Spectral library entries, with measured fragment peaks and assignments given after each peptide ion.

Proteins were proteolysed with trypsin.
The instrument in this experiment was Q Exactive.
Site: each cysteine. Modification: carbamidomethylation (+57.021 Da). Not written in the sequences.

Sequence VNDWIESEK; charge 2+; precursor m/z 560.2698
110.071	716	?
120.081	288	?
129.102	451	y1-H2O
143.117	227	?
145.060	92	?
147.112	233	y1
159.091	99	immonium W
171.111	98	?
175.119	566	?
181.109	109	?
191.081	101	?
197.091	84	b2-NH3
205.097	106	?
209.103	253	?
214.118	91	b2
255.145	497	?
272.173	218	?
276.132	169	?
329.144	114	b3
344.198	103	?
363.186	258	y3
395.165	113	?
470.200	194	?
474.218	89	y4-H2O
492.228	307	y4
518.309	999	?
539.273	324	?
544.287	115	?
552.264	210	?
605.318	367	y5
613.361	247	?
722.339	91	?
744.394	91	?
791.383	194	y6
797.488	213	?
906.415	351	y7
912.512	433	?
949.471	184	?
983.557	407	?
1020.461	267	y8
Confidence in the match: 99%